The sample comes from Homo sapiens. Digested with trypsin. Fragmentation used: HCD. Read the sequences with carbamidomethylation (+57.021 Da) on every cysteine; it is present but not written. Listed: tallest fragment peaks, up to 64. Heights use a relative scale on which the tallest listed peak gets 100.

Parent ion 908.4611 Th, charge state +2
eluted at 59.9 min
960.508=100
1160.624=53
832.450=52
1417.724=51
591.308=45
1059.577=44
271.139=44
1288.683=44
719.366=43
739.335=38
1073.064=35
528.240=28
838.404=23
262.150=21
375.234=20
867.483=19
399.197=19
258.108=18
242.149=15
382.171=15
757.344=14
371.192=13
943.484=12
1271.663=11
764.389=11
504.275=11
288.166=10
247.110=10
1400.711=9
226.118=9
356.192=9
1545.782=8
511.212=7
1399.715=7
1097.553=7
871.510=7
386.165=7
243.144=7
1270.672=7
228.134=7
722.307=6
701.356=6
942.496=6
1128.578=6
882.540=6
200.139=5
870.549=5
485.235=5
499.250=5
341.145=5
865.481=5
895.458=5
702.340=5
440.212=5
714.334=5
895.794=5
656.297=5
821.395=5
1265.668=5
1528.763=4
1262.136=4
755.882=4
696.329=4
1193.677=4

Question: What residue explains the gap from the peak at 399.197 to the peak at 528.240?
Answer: It works out to 129.043, which fits glutamate (E) (residue mass 129.043).

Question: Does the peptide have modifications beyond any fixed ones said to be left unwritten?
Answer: Yes, this peptide carries carbamylation on the N-terminus.

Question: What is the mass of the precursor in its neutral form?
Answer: Computed: 1814.908 Da. Method: (m/z − 1.00728) × 2.

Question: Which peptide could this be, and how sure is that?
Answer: [Carbamyl]-NLQEQTVQLQSELSR
Estimated confidence: 99%

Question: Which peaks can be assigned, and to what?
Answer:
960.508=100 [y8]
1160.624=53 [y10]
832.450=52 [y7]
1417.724=51 [y12]
591.308=45 [y5]
1059.577=44 [y9]
271.139=44 [b2]
1288.683=44 [y11]
719.366=43 [y6]
739.335=38 [b6-H2O]
1073.064=35 [?]
528.240=28 [b4]
838.404=23 [b7-H2O]
262.150=21 [y2]
375.234=20 [y3]
867.483=19 [?]
399.197=19 [b3]
258.108=18 [int QE]
242.149=15 [int LQ]
382.171=15 [b3-NH3]
757.344=14 [b6]
371.192=13 [int LQE]
943.484=12 [y8-NH3]
1271.663=11 [y11-NH3]
764.389=11 [y13-H2O++]
504.275=11 [y4]
288.166=10 [?]
247.110=10 [?]
1400.711=9 [y12-H2O isotope]
226.118=9 [?]
356.192=9 [?]
1545.782=8 [y13]
511.212=7 [b4-NH3]
1399.715=7 [y12-H2O]
1097.553=7 [b9]
871.510=7 [?]
386.165=7 [int QEQ]
243.144=7 [a2]
1270.672=7 [y11-H2O]
228.134=7 [int VQ]
722.307=6 [?]
701.356=6 [y6-H2O]
942.496=6 [y8-H2O]
1128.578=6 [?]
882.540=6 [?]
200.139=5 [int VQ-CO]
870.549=5 [?]
485.235=5 [?]
499.250=5 [int LQEQ]
341.145=5 [?]
865.481=5 [?]
895.458=5 [?]
702.340=5 [y6-NH3]
440.212=5 [?]
714.334=5 [?]
895.794=5 [?]
656.297=5 [b5]
821.395=5 [?]
1265.668=5 [?]
1528.763=4 [y13-NH3]
1262.136=4 [?]
755.882=4 [?]
696.329=4 [?]
1193.677=4 [?]